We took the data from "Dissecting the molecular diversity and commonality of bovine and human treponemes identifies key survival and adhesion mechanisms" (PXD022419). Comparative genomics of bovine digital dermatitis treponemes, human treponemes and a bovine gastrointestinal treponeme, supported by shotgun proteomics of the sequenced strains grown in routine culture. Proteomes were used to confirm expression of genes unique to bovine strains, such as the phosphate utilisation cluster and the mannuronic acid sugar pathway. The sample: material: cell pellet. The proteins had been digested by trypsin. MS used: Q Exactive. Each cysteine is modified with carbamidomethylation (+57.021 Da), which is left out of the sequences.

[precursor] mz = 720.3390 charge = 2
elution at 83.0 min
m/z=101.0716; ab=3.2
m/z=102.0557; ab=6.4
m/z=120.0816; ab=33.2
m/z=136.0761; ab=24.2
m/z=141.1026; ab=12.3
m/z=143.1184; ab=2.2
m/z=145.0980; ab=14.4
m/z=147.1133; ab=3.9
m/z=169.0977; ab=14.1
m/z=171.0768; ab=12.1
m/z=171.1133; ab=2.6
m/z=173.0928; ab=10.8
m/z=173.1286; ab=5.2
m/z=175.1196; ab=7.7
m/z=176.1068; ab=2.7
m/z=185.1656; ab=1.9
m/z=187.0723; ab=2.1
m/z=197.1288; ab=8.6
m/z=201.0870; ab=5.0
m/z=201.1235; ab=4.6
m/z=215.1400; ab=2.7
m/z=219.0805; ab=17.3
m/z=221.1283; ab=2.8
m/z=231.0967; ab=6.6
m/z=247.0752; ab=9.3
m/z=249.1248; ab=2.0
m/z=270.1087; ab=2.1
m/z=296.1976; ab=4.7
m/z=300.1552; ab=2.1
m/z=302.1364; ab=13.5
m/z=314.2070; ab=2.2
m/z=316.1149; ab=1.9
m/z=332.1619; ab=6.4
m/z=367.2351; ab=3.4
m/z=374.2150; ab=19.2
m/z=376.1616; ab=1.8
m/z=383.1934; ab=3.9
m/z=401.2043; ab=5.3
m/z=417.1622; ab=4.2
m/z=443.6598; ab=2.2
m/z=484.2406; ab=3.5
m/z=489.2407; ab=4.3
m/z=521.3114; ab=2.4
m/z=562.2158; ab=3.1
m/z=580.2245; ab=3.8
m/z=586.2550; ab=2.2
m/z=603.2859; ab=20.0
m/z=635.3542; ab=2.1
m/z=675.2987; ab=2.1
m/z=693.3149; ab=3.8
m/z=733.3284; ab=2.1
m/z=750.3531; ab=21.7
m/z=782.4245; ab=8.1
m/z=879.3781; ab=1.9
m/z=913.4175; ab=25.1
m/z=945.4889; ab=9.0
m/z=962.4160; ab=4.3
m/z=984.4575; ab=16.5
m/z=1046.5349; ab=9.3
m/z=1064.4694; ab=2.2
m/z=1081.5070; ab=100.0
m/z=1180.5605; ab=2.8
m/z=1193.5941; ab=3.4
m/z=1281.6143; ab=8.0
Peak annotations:
y1 +K: 147.1133
y4 +NFL: 521.3114
y5 +N: 635.3542
y6 +F: 782.4245
y7 +Y: 945.4889
y8 +T: 1046.5349
y9 +F: 1193.5941
b2 +DM: 247.0752
a2: 219.0805
internal-FNN: 376.1616
imm F: 120.0816
imm Y: 136.0761
Call: DMFTYFNNFLK
How sure: 99%
Other contenders: nothing close
Chemical formula: C69H94N14O18S; Intensity explained: 22%; Cleavages seen: 7 of 10; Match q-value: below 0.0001; Protein: Transcription elongation factor GreA (greA, A0A0B7GV08)
Probable co-eluting peptide: TAEDYLGETVTEAVITVPAYFNDAQR, charge 4, m/z 719.10; its peaks: b2 173.0928, y1 175.1196, b3 302.1364, y3 374.2150, b4 417.1622, y4 489.2407, b5 580.2245, y5 603.2859, b6 693.3149, y6 750.3531, b8 879.3781, y7 913.4175, y8 984.4575, y9 1081.5070